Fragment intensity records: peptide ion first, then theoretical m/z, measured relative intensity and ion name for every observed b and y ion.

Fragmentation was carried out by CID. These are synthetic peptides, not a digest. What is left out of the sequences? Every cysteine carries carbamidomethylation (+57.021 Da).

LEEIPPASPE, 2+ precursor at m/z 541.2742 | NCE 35
243.134 (3) <b2>
245.113 (8) <y2>
332.145 (27) <y3>
372.177 (5) <b3>
403.182 (1) <y4>
485.261 (85) <b4>
500.235 (8) <y5>
582.313 (5) <b5>
597.288 (100) <y6>
679.366 (1) <b6>
710.372 (3) <y7>
750.403 (35) <b7>
837.435 (10) <b8>
839.415 (1) <y8>
934.488 (1) <b9>
968.457 (1) <y9>

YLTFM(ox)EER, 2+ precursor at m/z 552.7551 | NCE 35
175.119 (1) <y1>
277.155 (22) <b2>
290.623 (1) <y4²⁺>
304.162 (4) <y2>
364.158 (1) <y5²⁺>
378.202 (9) <b3>
414.681 (14) <y6²⁺>
433.204 (4) <y3>
471.223 (3) <y7²⁺>
525.271 (1) <b4>
580.240 (10) <y4>
672.306 (1) <b5>
727.308 (20) <y5>
801.349 (3) <b6>
828.356 (100) <y6>
930.391 (3) <b7>
941.440 (2) <y7>

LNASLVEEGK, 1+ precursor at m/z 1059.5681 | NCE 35
299.171 (3) <b3>
333.177 (10) <y3>
386.203 (7) <b4>
462.219 (93) <y4>
499.287 (15) <b5>
561.288 (98) <y5>
598.356 (28) <b6>
674.372 (50) <y6>
727.398 (40) <b7>
761.404 (75) <y7>
832.441 (100) <y8>
856.441 (72) <b8>
913.463 (27) <b9>
946.484 (25) <y9>

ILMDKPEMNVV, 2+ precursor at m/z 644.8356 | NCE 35
217.155 (11) <y2>
227.175 (68) <b2>
301.173 (13) <b5²⁺>
331.198 (14) <y3>
358.216 (27) <b3>
414.220 (40) <b7²⁺>
462.238 (35) <y4>
466.231 (8) <y8²⁺>
473.243 (63) <b4>
479.740 (3) <b8²⁺>
531.752 (41) <y9²⁺>
536.762 (43) <b9²⁺>
591.281 (19) <y5>
601.338 (100) <b5>
688.333 (26) <y6>
816.428 (20) <y7>
827.433 (5) <b7>
931.455 (16) <y8>
958.474 (9) <b8>
1062.496 (29) <y9>
1072.517 (13) <b9>
1171.585 (1) <b10>